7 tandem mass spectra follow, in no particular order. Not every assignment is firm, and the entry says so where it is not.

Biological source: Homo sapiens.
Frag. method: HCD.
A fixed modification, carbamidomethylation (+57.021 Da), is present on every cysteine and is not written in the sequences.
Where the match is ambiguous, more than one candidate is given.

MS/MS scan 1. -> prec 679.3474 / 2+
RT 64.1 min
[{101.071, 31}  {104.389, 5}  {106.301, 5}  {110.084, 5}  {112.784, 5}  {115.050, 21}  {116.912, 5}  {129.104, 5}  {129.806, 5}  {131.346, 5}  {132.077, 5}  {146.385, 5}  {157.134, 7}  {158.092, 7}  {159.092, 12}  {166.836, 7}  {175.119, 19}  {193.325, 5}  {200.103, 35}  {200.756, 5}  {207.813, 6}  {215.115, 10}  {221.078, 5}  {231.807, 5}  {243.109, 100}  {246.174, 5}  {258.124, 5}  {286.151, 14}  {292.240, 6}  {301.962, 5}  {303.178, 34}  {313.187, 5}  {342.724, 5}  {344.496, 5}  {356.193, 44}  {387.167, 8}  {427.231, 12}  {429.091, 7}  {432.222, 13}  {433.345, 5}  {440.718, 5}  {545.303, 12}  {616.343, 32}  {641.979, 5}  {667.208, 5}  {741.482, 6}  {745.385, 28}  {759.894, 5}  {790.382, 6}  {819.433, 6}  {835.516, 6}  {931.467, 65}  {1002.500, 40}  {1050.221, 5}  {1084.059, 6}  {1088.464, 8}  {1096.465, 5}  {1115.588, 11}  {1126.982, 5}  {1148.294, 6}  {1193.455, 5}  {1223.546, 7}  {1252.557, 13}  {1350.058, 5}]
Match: [Carbamyl]-AQLAWEALEQR
Certainty: high, 99%
Mods: carbamylation on the N-terminus; Theoretical neutral mass: 1356.6786 Da; Measured neutral mass: 1356.680 Da
Labelled peaks:
[{101.071, 31} [immonium Q]  {104.389, 5} [?]  {106.301, 5} [?]  {110.084, 5} [?]  {112.784, 5} [?]  {115.050, 21} [b1]  {116.912, 5} [?]  {129.104, 5} [?]  {129.806, 5} [?]  {131.346, 5} [?]  {132.077, 5} [?]  {146.385, 5} [?]  {157.134, 7} [?]  {158.092, 7} [y1-17]  {159.092, 12} [immonium W]  {166.836, 7} [?]  {175.119, 19} [y1]  {193.325, 5} [?]  {200.103, 35} [?]  {200.756, 5} [?]  {207.813, 6} [?]  {215.115, 10} [a2]  {221.078, 5} [?]  {231.807, 5} [?]  {243.109, 100} [b2]  {246.174, 5} [?]  {258.124, 5} [int(AW)]  {286.151, 14} [y2-17]  {292.240, 6} [?]  {301.962, 5} [?]  {303.178, 34} [y2]  {313.187, 5} [int(QLA)]  {342.724, 5} [?]  {344.496, 5} [?]  {356.193, 44} [b3]  {387.167, 8} [int(AWE)]  {427.231, 12} [b4]  {429.091, 7} [?]  {432.222, 13} [y3]  {433.345, 5} [?]  {440.718, 5} [?]  {545.303, 12} [y4]  {616.343, 32} [y5]  {641.979, 5} [?]  {667.208, 5} [?]  {741.482, 6} [?]  {745.385, 28} [y6]  {759.894, 5} [?]  {790.382, 6} [?]  {819.433, 6} [?]  {835.516, 6} [?]  {931.467, 65} [y7]  {1002.500, 40} [y8]  {1050.221, 5} [?]  {1084.059, 6} [?]  {1088.464, 8} [?]  {1096.465, 5} [?]  {1115.588, 11} [y9]  {1126.982, 5} [?]  {1148.294, 6} [?]  {1193.455, 5} [?]  {1223.546, 7} [?]  {1252.557, 13} [?]  {1350.058, 5} [?]]

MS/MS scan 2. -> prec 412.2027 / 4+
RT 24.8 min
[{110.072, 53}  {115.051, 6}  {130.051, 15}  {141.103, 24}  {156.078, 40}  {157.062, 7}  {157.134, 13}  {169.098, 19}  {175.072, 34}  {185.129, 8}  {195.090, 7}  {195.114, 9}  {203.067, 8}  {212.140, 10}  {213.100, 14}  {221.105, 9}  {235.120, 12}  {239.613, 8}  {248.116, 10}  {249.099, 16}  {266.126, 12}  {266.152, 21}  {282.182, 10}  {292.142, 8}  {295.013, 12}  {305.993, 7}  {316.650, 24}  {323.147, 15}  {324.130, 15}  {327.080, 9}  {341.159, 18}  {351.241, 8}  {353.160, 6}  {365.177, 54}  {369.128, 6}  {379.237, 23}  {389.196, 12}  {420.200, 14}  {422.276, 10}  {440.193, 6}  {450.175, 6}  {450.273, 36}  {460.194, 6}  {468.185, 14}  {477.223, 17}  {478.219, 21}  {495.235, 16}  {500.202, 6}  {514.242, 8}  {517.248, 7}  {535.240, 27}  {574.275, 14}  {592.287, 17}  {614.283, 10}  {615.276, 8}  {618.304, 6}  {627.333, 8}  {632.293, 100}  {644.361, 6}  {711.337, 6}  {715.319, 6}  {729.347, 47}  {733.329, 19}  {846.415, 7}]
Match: N[Deamidated]SQHPPALAPPGHQGH
Certainty: fairly high, 90%
Not ruled out: NSQ[Deamidated]HPPALAPPGHQGH (very low, 10%)
Mods: deamidation on N1; Theoretical neutral mass: 1644.7757 Da; Measured neutral mass: 1644.782 Da
Labelled peaks under the best match:
[{110.072, 53} [immonium H]  {115.051, 6} [?]  {130.051, 15} [?]  {141.103, 24} [int(PA-28)]  {156.078, 40} [y1]  {157.062, 7} [?]  {157.134, 13} [int(AL-28)]  {169.098, 19} [int(PA)]  {175.072, 34} [a2]  {185.129, 8} [int(AL)]  {195.090, 7} [y2-18]  {195.114, 9} [int(PP)]  {203.067, 8} [b2]  {212.140, 10} [?]  {213.100, 14} [y2]  {221.105, 9} [?]  {235.120, 12} [int(HP)]  {239.613, 8} [y4^2]  {248.116, 10} [?]  {249.099, 16} [?]  {266.126, 12} [int(QH)]  {266.152, 21} [int(PPA)]  {282.182, 10} [int(PAL)]  {292.142, 8} [int(PGH)]  {295.013, 12} [?]  {305.993, 7} [?]  {316.650, 24} [y6^2]  {323.147, 15} [y3-18]  {324.130, 15} [y3-17]  {327.080, 9} [?]  {341.159, 18} [y3]  {351.241, 8} [?]  {353.160, 6} [int(SQH)]  {365.177, 54} [y7^2]  {369.128, 6} [?]  {379.237, 23} [int(PPAL)]  {389.196, 12} [int(PPGH)]  {420.200, 14} [int(PGHQ)]  {422.276, 10} [?]  {440.193, 6} [a4]  {450.175, 6} [b4-18]  {450.273, 36} [int(PPALA)]  {460.194, 6} [?]  {468.185, 14} [b4]  {477.223, 17} [int(PGHQG)]  {478.219, 21} [y4]  {495.235, 16} [?]  {500.202, 6} [?]  {514.242, 8} [?]  {517.248, 7} [?]  {535.240, 27} [y5]  {574.275, 14} [int(PPGHQG)]  {592.287, 17} [?]  {614.283, 10} [?]  {615.276, 8} [?]  {618.304, 6} [?]  {627.333, 8} [?]  {632.293, 100} [y6]  {644.361, 6} [?]  {711.337, 6} [?]  {715.319, 6} [b7-18]  {729.347, 47} [y7]  {733.329, 19} [b7]  {846.415, 7} [b8]]

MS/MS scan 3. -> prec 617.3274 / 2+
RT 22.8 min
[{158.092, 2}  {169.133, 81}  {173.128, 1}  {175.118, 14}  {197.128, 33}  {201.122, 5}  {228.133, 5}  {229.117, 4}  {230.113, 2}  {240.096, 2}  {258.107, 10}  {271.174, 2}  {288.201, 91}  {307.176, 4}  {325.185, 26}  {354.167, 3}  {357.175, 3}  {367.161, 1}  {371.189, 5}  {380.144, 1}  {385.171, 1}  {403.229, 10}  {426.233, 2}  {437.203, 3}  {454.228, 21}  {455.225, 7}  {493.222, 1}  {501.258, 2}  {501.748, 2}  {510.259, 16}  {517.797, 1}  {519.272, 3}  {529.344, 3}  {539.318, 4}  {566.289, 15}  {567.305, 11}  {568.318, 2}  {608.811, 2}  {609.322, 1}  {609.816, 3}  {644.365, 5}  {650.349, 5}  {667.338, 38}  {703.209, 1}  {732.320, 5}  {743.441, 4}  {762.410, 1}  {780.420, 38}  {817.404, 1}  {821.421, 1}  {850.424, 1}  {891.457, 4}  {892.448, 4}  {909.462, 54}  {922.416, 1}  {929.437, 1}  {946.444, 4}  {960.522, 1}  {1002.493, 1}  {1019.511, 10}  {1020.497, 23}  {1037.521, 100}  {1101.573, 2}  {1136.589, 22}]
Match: PVQELTYDLR
Certainty: high, 99%
Mods: none; Theoretical neutral mass: 1232.6401 Da; Measured neutral mass: 1232.640 Da
Labelled peaks:
[{158.092, 2} [y1-17]  {169.133, 81} [a2]  {173.128, 1} [?]  {175.118, 14} [y1]  {197.128, 33} [b2]  {201.122, 5} [int(DL-28)]  {228.133, 5} [int(VQ)]  {229.117, 4} [int(DL)]  {230.113, 2} [int(QE-28)]  {240.096, 2} [int(QE-18)]  {258.107, 10} [int(QE)]  {271.174, 2} [y2-17]  {288.201, 91} [y2]  {307.176, 4} [b3-18]  {325.185, 26} [b3]  {354.167, 3} [?]  {357.175, 3} [int(VQE)]  {367.161, 1} [?]  {371.189, 5} [int(QEL)]  {380.144, 1} [int(TYD)]  {385.171, 1} [?]  {403.229, 10} [y3]  {426.233, 2} [a4]  {437.203, 3} [b4-17]  {454.228, 21} [b4]  {455.225, 7} [?]  {493.222, 1} [?]  {501.258, 2} [?]  {501.748, 2} [?]  {510.259, 16} [y8-18^2]  {517.797, 1} [?]  {519.272, 3} [?]  {529.344, 3} [?]  {539.318, 4} [?]  {566.289, 15} [y4]  {567.305, 11} [?]  {568.318, 2} [?]  {608.811, 2} [precursor-17^2]  {609.322, 1} [?]  {609.816, 3} [?]  {644.365, 5} [?]  {650.349, 5} [b6-18]  {667.338, 38} [y5]  {703.209, 1} [?]  {732.320, 5} [?]  {743.441, 4} [?]  {762.410, 1} [y6-18]  {780.420, 38} [y6]  {817.404, 1} [?]  {821.421, 1} [?]  {850.424, 1} [?]  {891.457, 4} [y7-18]  {892.448, 4} [?]  {909.462, 54} [y7]  {922.416, 1} [?]  {929.437, 1} [?]  {946.444, 4} [b8]  {960.522, 1} [?]  {1002.493, 1} [?]  {1019.511, 10} [y8-18]  {1020.497, 23} [y8-17]  {1037.521, 100} [y8]  {1101.573, 2} [?]  {1136.589, 22} [y9]]

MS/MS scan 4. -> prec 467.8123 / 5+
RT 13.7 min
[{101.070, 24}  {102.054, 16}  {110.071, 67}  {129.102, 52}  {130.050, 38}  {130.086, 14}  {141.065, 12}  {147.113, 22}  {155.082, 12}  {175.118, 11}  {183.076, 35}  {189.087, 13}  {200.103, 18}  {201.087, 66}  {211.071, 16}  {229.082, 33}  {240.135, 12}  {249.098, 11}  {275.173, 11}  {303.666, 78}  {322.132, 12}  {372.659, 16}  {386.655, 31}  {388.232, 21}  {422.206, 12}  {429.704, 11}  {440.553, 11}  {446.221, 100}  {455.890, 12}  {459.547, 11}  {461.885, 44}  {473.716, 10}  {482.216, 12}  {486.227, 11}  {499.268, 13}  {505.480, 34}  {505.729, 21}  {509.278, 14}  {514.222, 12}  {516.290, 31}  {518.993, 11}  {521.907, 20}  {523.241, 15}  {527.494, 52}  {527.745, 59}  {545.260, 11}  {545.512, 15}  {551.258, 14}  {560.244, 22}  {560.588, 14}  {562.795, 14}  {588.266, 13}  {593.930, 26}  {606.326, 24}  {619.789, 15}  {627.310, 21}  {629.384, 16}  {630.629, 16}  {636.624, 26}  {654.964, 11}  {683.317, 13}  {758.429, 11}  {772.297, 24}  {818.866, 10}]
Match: [Acetyl]-DAAQKTDTSHHDQDHPTFNK
Certainty: high, 99%
Mods: acetylation on the N-terminus; Theoretical neutral mass: 2334.0261 Da; Measured neutral mass: 2334.025 Da
Labelled peaks:
[{101.070, 24} [immonium Q]  {102.054, 16} [?]  {110.071, 67} [immonium H]  {129.102, 52} [y1-18]  {130.050, 38} [a1]  {130.086, 14} [y1-17]  {141.065, 12} [?]  {147.113, 22} [y1]  {155.082, 12} [?]  {175.118, 11} [?]  {183.076, 35} [?]  {189.087, 13} [?]  {200.103, 18} [?]  {201.087, 66} [a2]  {211.071, 16} [b2-18]  {229.082, 33} [b2]  {240.135, 12} [?]  {249.098, 11} [?]  {275.173, 11} [?]  {303.666, 78} [y5^2]  {322.132, 12} [?]  {372.659, 16} [?]  {386.655, 31} [?]  {388.232, 21} [?]  {422.206, 12} [?]  {429.704, 11} [y7^2]  {440.553, 11} [?]  {446.221, 100} [?]  {455.890, 12} [?]  {459.547, 11} [?]  {461.885, 44} [?]  {473.716, 10} [?]  {482.216, 12} [?]  {486.227, 11} [?]  {499.268, 13} [?]  {505.480, 34} [?]  {505.729, 21} [?]  {509.278, 14} [y4]  {514.222, 12} [?]  {516.290, 31} [?]  {518.993, 11} [?]  {521.907, 20} [y13^3]  {523.241, 15} [?]  {527.494, 52} [?]  {527.745, 59} [?]  {545.260, 11} [?]  {545.512, 15} [?]  {551.258, 14} [y9^2]  {560.244, 22} [y14^3]  {560.588, 14} [?]  {562.795, 14} [?]  {588.266, 13} [?]  {593.930, 26} [y15^3]  {606.326, 24} [y5]  {619.789, 15} [y10^2]  {627.310, 21} [?]  {629.384, 16} [?]  {630.629, 16} [?]  {636.624, 26} [y16^3]  {654.964, 11} [?]  {683.317, 13} [?]  {758.429, 11} [?]  {772.297, 24} [?]  {818.866, 10} [?]]

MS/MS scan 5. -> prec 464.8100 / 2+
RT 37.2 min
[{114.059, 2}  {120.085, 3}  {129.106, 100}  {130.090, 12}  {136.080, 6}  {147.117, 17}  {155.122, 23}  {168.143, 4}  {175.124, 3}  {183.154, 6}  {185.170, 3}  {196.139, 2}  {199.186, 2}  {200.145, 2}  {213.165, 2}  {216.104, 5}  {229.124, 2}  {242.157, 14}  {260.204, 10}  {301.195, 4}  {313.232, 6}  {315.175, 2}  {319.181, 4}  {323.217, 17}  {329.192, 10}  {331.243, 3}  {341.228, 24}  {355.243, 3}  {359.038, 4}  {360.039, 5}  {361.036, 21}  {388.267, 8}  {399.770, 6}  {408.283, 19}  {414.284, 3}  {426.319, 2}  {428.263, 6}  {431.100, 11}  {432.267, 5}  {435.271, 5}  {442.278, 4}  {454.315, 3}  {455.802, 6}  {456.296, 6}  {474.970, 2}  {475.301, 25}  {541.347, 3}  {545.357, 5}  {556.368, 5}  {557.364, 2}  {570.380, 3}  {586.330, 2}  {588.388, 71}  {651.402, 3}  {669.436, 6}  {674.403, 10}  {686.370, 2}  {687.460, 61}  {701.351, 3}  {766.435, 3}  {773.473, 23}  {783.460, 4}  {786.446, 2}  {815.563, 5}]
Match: LKVLSGALK
Certainty: low, 60%
Not ruled out: anything else (low, 40%)
Measured neutral mass: 927.605 Da
Labelled peaks:
[{114.059, 2} [?]  {120.085, 3} [?]  {129.106, 100} [?]  {130.090, 12} [?]  {136.080, 6} [?]  {147.117, 17} [?]  {155.122, 23} [?]  {168.143, 4} [?]  {175.124, 3} [?]  {183.154, 6} [?]  {185.170, 3} [?]  {196.139, 2} [?]  {199.186, 2} [?]  {200.145, 2} [?]  {213.165, 2} [?]  {216.104, 5} [?]  {229.124, 2} [?]  {242.157, 14} [?]  {260.204, 10} [?]  {301.195, 4} [?]  {313.232, 6} [?]  {315.175, 2} [?]  {319.181, 4} [?]  {323.217, 17} [?]  {329.192, 10} [?]  {331.243, 3} [?]  {341.228, 24} [?]  {355.243, 3} [?]  {359.038, 4} [?]  {360.039, 5} [?]  {361.036, 21} [?]  {388.267, 8} [?]  {399.770, 6} [?]  {408.283, 19} [?]  {414.284, 3} [?]  {426.319, 2} [?]  {428.263, 6} [?]  {431.100, 11} [?]  {432.267, 5} [?]  {435.271, 5} [?]  {442.278, 4} [?]  {454.315, 3} [?]  {455.802, 6} [precursor-18^2]  {456.296, 6} [precursor-17^2]  {474.970, 2} [?]  {475.301, 25} [?]  {541.347, 3} [?]  {545.357, 5} [?]  {556.368, 5} [?]  {557.364, 2} [?]  {570.380, 3} [?]  {586.330, 2} [?]  {588.388, 71} [?]  {651.402, 3} [?]  {669.436, 6} [b7]  {674.403, 10} [?]  {686.370, 2} [?]  {687.460, 61} [?]  {701.351, 3} [?]  {766.435, 3} [?]  {773.473, 23} [?]  {783.460, 4} [?]  {786.446, 2} [?]  {815.563, 5} [?]]

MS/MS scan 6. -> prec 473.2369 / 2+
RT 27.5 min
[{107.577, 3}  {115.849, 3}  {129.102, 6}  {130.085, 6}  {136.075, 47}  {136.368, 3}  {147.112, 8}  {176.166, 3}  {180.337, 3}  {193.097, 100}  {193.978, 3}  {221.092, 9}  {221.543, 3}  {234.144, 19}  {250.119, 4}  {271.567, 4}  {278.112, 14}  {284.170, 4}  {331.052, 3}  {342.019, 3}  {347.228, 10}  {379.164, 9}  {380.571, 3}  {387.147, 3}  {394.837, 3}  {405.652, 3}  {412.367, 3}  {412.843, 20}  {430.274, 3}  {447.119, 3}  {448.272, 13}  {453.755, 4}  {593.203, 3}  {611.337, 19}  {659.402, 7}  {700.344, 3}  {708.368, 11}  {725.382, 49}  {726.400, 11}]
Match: GYNYTLSK
Certainty: high, 99%
Mods: none; Theoretical neutral mass: 944.4603 Da; Measured neutral mass: 944.459 Da
Labelled peaks:
[{107.577, 3} [?]  {115.849, 3} [?]  {129.102, 6} [y1-18]  {130.085, 6} [y1-17]  {136.075, 47} [immonium Y]  {136.368, 3} [?]  {147.112, 8} [y1]  {176.166, 3} [?]  {180.337, 3} [?]  {193.097, 100} [a2]  {193.978, 3} [?]  {221.092, 9} [b2]  {221.543, 3} [?]  {234.144, 19} [y2]  {250.119, 4} [int(YN-28)]  {271.567, 4} [?]  {278.112, 14} [int(YN)]  {284.170, 4} [?]  {331.052, 3} [?]  {342.019, 3} [?]  {347.228, 10} [y3]  {379.164, 9} [?]  {380.571, 3} [?]  {387.147, 3} [?]  {394.837, 3} [?]  {405.652, 3} [?]  {412.367, 3} [?]  {412.843, 20} [?]  {430.274, 3} [?]  {447.119, 3} [?]  {448.272, 13} [y4]  {453.755, 4} [?]  {593.203, 3} [?]  {611.337, 19} [y5]  {659.402, 7} [?]  {700.344, 3} [?]  {708.368, 11} [?]  {725.382, 49} [y6]  {726.400, 11} [?]]

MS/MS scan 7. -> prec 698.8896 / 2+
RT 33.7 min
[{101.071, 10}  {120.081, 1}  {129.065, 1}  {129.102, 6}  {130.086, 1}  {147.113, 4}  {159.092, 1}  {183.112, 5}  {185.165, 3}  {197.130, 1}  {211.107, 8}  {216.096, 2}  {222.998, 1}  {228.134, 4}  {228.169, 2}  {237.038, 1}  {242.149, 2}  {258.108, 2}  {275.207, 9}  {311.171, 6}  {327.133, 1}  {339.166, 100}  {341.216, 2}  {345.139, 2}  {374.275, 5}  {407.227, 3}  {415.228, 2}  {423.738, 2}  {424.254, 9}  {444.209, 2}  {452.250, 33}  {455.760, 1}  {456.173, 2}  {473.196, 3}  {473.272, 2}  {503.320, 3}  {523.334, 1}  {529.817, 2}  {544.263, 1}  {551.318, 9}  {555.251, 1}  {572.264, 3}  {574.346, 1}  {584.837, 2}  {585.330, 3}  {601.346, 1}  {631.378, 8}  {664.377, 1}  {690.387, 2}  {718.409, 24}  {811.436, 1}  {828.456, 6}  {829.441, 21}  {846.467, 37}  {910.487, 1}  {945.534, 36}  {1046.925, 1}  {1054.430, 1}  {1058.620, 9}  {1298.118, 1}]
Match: [Gln->pyro-Glu]-QVQLVQSGAEVKK
Certainty: high, 99%
Mods: cyclisation to pyroglutamate on the N-terminus; Theoretical neutral mass: 1395.7722 Da; Measured neutral mass: 1395.765 Da
Labelled peaks:
[{101.071, 10} [immonium Q]  {120.081, 1} [?]  {129.065, 1} [int(GA)]  {129.102, 6} [y1-18]  {130.086, 1} [y1-17]  {147.113, 4} [y1]  {159.092, 1} [?]  {183.112, 5} [a2]  {185.165, 3} [?]  {197.130, 1} [?]  {211.107, 8} [b2]  {216.096, 2} [int(QS)]  {222.998, 1} [?]  {228.134, 4} [int(VQ)]  {228.169, 2} [int(VK)]  {237.038, 1} [?]  {242.149, 2} [int(QL)]  {258.108, 2} [int(GAE)]  {275.207, 9} [y2]  {311.171, 6} [a3]  {327.133, 1} [?]  {339.166, 100} [b3]  {341.216, 2} [int(VQL)]  {345.139, 2} [int(SGAE)]  {374.275, 5} [y3]  {407.227, 3} [?]  {415.228, 2} [y8-17^2]  {423.738, 2} [y8^2]  {424.254, 9} [a4]  {444.209, 2} [?]  {452.250, 33} [b4]  {455.760, 1} [?]  {456.173, 2} [?]  {473.196, 3} [?]  {473.272, 2} [y9^2]  {503.320, 3} [y4]  {523.334, 1} [?]  {529.817, 2} [y10^2]  {544.263, 1} [?]  {551.318, 9} [b5]  {555.251, 1} [?]  {572.264, 3} [?]  {574.346, 1} [?]  {584.837, 2} [y11-18^2]  {585.330, 3} [y11-17^2]  {601.346, 1} [?]  {631.378, 8} [y6]  {664.377, 1} [?]  {690.387, 2} [?]  {718.409, 24} [y7]  {811.436, 1} [?]  {828.456, 6} [y8-18]  {829.441, 21} [y8-17]  {846.467, 37} [y8]  {910.487, 1} [?]  {945.534, 36} [y9]  {1046.925, 1} [?]  {1054.430, 1} [?]  {1058.620, 9} [y10]  {1298.118, 1} [?]]